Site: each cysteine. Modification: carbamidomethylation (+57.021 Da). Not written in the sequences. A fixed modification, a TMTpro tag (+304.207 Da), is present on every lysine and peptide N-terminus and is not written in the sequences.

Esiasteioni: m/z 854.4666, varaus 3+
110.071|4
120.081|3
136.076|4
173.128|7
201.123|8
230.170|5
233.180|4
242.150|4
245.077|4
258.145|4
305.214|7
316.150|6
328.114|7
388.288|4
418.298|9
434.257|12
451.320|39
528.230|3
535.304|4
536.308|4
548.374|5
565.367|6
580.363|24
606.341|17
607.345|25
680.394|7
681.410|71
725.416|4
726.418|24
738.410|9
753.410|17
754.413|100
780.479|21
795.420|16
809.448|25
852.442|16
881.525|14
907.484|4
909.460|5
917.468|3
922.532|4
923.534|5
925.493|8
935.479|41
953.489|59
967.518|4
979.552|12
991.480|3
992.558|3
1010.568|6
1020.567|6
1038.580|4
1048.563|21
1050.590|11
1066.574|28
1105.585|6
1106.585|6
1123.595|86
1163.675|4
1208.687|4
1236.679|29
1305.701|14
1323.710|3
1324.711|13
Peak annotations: b8 (1123.595) | y3 (681.410) | b6 (953.489) | b6-H2O (935.479) | y1 (451.320) | b9 (1236.679) | b7 (1066.574) | y2 (580.363) | b7-H2O (1048.563) | y4 (780.479) | b4 (795.420) | b5 (852.442) | b10-H2O (1305.701) | y5 (881.525) | b1 (418.298) | a6 (925.493) | internal-IS (201.123) | internal-IS-CO (173.128) | cleaved tag (305.214) | b3 (680.394) | b8-H2O 13C (1106.585) | internal-SLD (316.150) | b8-H2O (1105.585) | b2 (565.367) | y6 (1010.568) | a7 (1038.580) | internal-DE (245.077) | a9 (1208.687) | internal-GIS (258.145) | b10 (1323.710) | y6-H2O (992.558) | immonium F (120.081)
Proposed peptide: LFDDGTLGISLDETVTEK
How sure: near certain, 99%
Chemical formula: C101[13C]14H187N21[15N]4O39
Calculated mass: 2560.3769 Da
Precursor mass error: +0.4 ppm
Intensity explained: 62%
Bonds covered: 16 of 17
Neutral mass: 2560.378 Da
Order taken from the database: L11-D12

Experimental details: Species: Rattus norvegicus. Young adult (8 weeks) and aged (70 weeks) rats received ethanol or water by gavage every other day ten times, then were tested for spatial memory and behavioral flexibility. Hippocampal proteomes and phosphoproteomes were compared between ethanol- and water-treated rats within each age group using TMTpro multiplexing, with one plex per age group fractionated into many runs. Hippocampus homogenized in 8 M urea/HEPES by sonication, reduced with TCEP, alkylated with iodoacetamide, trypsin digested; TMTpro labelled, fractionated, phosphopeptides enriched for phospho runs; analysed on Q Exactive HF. Digestion enzyme: trypsin. Instrument for these spectra: Q Exactive HF.